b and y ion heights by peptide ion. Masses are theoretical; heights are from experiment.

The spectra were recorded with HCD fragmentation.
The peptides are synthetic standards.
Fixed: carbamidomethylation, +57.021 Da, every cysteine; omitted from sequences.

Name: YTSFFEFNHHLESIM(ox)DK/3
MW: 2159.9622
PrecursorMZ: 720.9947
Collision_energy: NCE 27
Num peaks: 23
147.113 29 y1+
262.140 31 y2+
265.118 227 b2+
352.150 20 b3+
409.175 56 y3+
494.742 26 y8++
499.219 7 b4+
522.259 11 y4+
563.271 41 y9++
609.291 76 y5+
620.293 30 y10++
646.287 9 b5+
693.827 115 y11++
738.334 64 y6+
758.348 195 y12++
831.883 514 y13++
851.418 60 y7+
905.417 267 y14++
948.933 999 y15++
988.477 57 y8+
999.457 251 y16++
1125.536 37 y9+
1239.579 12 y10+

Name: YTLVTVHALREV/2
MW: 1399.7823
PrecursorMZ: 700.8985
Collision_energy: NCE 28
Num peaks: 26
118.086 7 y1+
265.118 241 b2+
362.709 75 y6++
378.202 208 b3+
403.230 101 y3+
412.243 43 y7++
462.767 178 y8++
477.271 122 b4+
512.301 259 y9++
516.314 137 y4+
568.843 537 y10++
577.838 155 b10++
578.318 140 b5+
587.351 290 y5+
619.367 222 y11++
642.359 190 b11++
677.387 33 b6+
724.410 799 y6+
814.446 74 b7+
823.478 338 y7+
885.483 65 b8+
924.526 999 y8+
998.567 47 b9+
1023.595 312 y9+
1136.679 161 y10+
1237.726 19 y11+

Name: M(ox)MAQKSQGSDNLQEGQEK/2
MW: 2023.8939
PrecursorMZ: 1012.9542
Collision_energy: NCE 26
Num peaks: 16
350.120 233 b3+
404.214 266 y3+
461.235 991 y4+
590.278 258 y5+
606.274 279 b5+
718.319 404 b13++
718.337 404 y6+
774.368 280 y14++
873.916 592 y16++
939.901 419 b17++
945.464 490 y8+
1080.445 331 b10+
1204.544 695 y11+
1332.603 477 y12+
1419.635 999 y13+
1547.730 678 y14+

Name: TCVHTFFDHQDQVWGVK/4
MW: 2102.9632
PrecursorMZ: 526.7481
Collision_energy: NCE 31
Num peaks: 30
147.113 745 y1+
246.181 148 y2+
249.610 88 b4++
262.086 287 b2+
303.203 653 y3+
361.154 68 b3+
463.528 66 b11+++
489.282 999 y4+
498.213 260 b4+
504.716 50 b8++
548.780 301 y9++
573.245 93 b9++
581.946 346 y14+++
588.350 244 y5+
599.261 124 b5+
606.294 102 y10++
614.969 206 y15+++
668.312 679 y16+++
679.828 281 y11++
694.788 314 b11++
716.409 242 y6+
753.362 218 y12++
758.817 317 b12++
803.886 498 y13++
808.352 80 b13++
831.436 461 y7+
872.416 185 y14++
929.902 47 b15++
959.495 249 y8+
1008.424 94 b8+

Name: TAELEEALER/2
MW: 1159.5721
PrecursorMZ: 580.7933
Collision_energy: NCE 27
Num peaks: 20
173.092 797 b2+
175.119 143 y1+
302.135 654 b3+
304.162 170 y2+
373.688 17 y6++
415.219 138 b4+
417.246 204 y3+
430.230 51 y7++
488.283 406 y4+
494.751 45 y8++
530.269 26 y9++
544.261 61 b5+
617.325 618 y5+
673.304 17 b6+
744.341 19 b7+
746.368 999 y6+
857.425 12 b8+
859.452 832 y7+
988.495 728 y8+
1059.532 52 y9+

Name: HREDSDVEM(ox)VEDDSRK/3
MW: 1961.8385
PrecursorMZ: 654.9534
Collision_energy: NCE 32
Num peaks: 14
147.113 271 y1+
370.652 759 b6++
390.246 365 y3+
420.186 259 b7++
484.707 839 b8++
498.227 401 y8++
505.273 219 y4+
558.225 690 b9++
620.300 389 y5+
740.296 387 b6+
749.342 999 y6+
839.364 388 b7+
848.411 466 y7+
968.407 354 b8+

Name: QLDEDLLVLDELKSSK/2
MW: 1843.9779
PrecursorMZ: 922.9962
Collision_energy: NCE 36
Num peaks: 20
147.113 218 y1+
234.145 220 y2+
242.150 349 b2+
321.177 813 y3+
357.177 216 b3+
449.272 777 y4+
486.219 121 b4+
562.356 430 y5+
601.246 157 b5+
691.398 466 y6+
714.330 144 b6+
806.425 552 y7+
806.427 552 b14++
827.415 93 b7+
919.509 999 y8+
1018.578 800 y9+
1131.662 459 y10+
1244.746 179 y11+
1359.773 104 y12+
1603.843 76 y14+

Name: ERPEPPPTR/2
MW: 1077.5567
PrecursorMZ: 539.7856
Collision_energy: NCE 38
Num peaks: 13
175.119 721 y1+
284.166 197 y5++
286.151 319 b2+
305.153 155 b5++
383.204 85 b3+
397.214 115 y7++
470.272 85 y4+
475.264 475 y8++
512.246 565 b4+
567.325 999 y5+
609.299 250 b5+
793.420 745 y7+
904.452 145 b8+

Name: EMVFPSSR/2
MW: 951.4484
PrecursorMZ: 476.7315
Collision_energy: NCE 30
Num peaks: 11
175.119 37 y1+
223.622 139 y4++
261.090 215 b2+
262.151 13 y2+
297.156 59 y5++
349.183 60 y3+
360.159 46 b3+
446.236 999 y4+
593.304 481 y5+
692.373 349 y6+
823.413 17 y7+

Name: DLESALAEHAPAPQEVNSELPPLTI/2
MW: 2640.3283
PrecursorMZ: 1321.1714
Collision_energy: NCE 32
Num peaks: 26
229.118 5 b2+
233.150 14 y2+
346.234 2 y3+
358.161 5 b3+
443.286 55 y4+
445.193 2 b4+
516.230 10 b5+
540.339 999 y5+
629.314 8 b6+
653.423 28 y6+
700.351 9 b7+
715.849 2 b14++
780.370 9 b15++
829.394 7 b8+
829.905 5 b16++
886.926 2 b17++
930.442 5 b18++
966.453 26 b9+
994.963 2 b19++
1037.490 54 b10+
1051.505 2 b20++
1134.543 4 b11+
1205.580 46 b12+
1302.632 2 b13+
1430.691 4 b14+
1559.734 2 b15+

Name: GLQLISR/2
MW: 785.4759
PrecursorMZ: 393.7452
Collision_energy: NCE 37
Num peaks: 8
171.113 335 b2+
175.119 621 y1+
262.151 740 y2+
299.171 129 b3+
375.235 915 y3+
412.255 10 b4+
488.319 999 y4+
616.378 685 y5+

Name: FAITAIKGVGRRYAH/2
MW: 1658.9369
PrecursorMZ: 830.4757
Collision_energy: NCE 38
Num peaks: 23
156.077 620 y1+
219.113 999 b2+
227.114 114 y2+
332.197 303 b3+
390.177 54 y3+
433.245 232 b4+
504.282 313 b5+
522.297 59 y9++
546.278 130 y4+
578.839 65 y10++
614.357 47 y11++
635.891 135 b12++
664.881 112 y12++
721.423 106 y13++
752.941 262 b14++
759.401 53 y6+
802.482 66 b8+
915.491 190 y8+
1043.586 164 y9+
1114.673 100 b11+
1156.670 150 y10+
1227.707 79 y11+
1328.755 76 y12+

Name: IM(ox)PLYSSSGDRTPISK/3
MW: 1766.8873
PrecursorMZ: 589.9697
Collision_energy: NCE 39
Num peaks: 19
147.113 606 y1+
234.145 999 y2+
261.127 509 b2+
347.229 37 y3+
358.180 99 b3+
444.282 255 y4+
524.275 96 y10++
545.329 72 y5+
567.791 238 y11++
649.323 391 y12++
701.430 295 y6+
705.865 198 y13++
754.391 174 y14++
873.479 283 y8+
960.511 337 y9+
1047.543 503 y10+
1134.575 873 y11+
1297.638 817 y12+
1410.722 226 y13+

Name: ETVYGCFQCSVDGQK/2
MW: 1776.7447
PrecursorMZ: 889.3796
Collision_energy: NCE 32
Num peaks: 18
147.113 141 y1+
231.098 295 b2+
330.166 206 b3+
332.193 399 y3+
447.220 489 y4+
546.288 163 y5+
614.758 34 y10++
633.320 412 y6+
724.800 81 y12++
774.334 24 y13++
793.351 494 y7+
921.409 250 y8+
985.408 22 b8+
1068.478 502 y9+
1228.509 290 y10+
1285.530 999 y11+
1448.593 528 y12+
1547.662 85 y13+